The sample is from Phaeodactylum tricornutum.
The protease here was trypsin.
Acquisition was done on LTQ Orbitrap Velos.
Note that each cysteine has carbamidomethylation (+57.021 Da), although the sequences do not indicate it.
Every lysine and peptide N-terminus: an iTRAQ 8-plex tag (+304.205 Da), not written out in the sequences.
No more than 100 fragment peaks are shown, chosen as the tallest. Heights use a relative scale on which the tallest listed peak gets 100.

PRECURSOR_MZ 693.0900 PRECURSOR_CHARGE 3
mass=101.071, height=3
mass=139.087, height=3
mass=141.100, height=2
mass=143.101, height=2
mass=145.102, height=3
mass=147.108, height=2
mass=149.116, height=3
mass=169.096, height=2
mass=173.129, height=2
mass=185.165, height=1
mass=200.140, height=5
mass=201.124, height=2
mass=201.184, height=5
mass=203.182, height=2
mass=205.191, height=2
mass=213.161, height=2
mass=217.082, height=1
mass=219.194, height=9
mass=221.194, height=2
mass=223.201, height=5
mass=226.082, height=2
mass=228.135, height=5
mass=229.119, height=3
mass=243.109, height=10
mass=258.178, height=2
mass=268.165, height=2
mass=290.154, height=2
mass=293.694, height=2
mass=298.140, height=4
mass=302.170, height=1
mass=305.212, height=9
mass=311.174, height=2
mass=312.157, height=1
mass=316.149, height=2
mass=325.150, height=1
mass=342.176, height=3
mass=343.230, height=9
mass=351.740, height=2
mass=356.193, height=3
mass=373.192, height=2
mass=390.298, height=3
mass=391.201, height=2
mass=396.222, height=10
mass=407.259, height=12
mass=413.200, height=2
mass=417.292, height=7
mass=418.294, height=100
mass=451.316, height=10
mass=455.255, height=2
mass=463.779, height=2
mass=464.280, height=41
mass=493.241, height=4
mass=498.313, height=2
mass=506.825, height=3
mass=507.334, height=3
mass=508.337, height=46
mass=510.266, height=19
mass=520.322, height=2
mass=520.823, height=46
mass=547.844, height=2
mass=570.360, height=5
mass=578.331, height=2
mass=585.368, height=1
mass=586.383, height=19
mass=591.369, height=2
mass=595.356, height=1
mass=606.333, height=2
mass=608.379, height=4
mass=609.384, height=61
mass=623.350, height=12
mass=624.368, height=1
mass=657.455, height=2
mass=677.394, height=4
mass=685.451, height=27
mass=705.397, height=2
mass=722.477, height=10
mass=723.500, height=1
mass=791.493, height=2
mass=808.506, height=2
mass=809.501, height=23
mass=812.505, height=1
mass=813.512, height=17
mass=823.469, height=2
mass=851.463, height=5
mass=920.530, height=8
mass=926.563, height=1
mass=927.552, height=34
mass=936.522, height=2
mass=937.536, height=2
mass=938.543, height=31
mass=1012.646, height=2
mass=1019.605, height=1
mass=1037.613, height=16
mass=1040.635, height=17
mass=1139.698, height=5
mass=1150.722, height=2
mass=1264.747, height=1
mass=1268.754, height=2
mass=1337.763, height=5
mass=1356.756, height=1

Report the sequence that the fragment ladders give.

A precursor at m/z 693.0900 with charge 3+ means a neutral mass of 2076.248 Da.

The y ions, taken from the C-terminus, build up from water plus a proton (19.018):
y1 451.316: +432.298 = K(+304.21)
y2 508.337: +57.021 = G
y3 609.384: +101.047 = T
y5 809.501: +200.117 = a gap (could be L/I + S, or T + V, in either order)
y6 938.543: +129.042 = E
y7 1037.613: +99.070 = V
y9 1264.747: +227.134 = a gap (could be A + R, or L/I + N, or Q + V, in either order)
The last y ion falls 812.51 short of MH+, which corresponds to residues left unassigned

Start at 1.007 (a proton) and follow the b series from the N-terminus:
b1 418.294: +417.287 = L/I with the terminal +304.21
b3 586.383: +168.089 = a gap (could be A + P, in either order)
b4 685.451: +99.068 = V
b5 813.512: +128.061 = Q
b6 927.552: +114.040 = N
b7 1040.635: +113.083 = L/I
b8 1139.698: +99.063 = V
b9 1268.754: +129.056 = E

The steps fix L[168.089 Da]VQNLVE[200.117 Da]TGK, where a mass stands for residues that they leave open. L is written for L/I.

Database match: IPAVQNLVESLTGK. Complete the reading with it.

PA weighs 168.090, for the gap of 168.089.
SL weighs 200.116, for the gap of 200.117.
Total: 2076.240 Da calculated, 2076.248 Da from the precursor.

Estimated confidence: 0.99
Annotated peaks:
- y1, 451.316
- y2, 508.337
- y3, 609.384
- y5, 809.501
- y6, 938.543
- y7, 1037.613
- y9, 1264.747
- b1, 418.294
- b3, 586.383
- b4, 685.451
- b5, 813.512
- b6, 927.552
- b7, 1040.635
- b8, 1139.698
- b9, 1268.754
- y3-H2O, 591.369
- y5-H2O, 791.493
- y6-H2O, 920.530
- y7-H2O, 1019.605
- b10-H2O, 1337.763
- a1, 390.298
- a4, 657.455
- a7, 1012.646
- int. PA-CO, 141.100
- int. PA, 169.096
- int. SL-CO, 173.129
- int. LV-CO, 185.165
- int. VQ-CO, 200.140
- int. SL, 201.124
- int. LV, 213.161
- int. ES, 217.082
- int. VQ, 228.135
- int. VE, 229.119
- int. QN, 243.109
- int. PAV, 268.165
- int. VES-H2O, 298.140
- int. SLT, 302.170
- int. VES, 316.149
- int. VQN, 342.176
- int. QNL, 356.193
- int. PAVQ, 396.222
- int. PAVQN, 510.266
- int. PAVQNL, 623.350
- Q immonium, 101.071
- whole tag, 305.212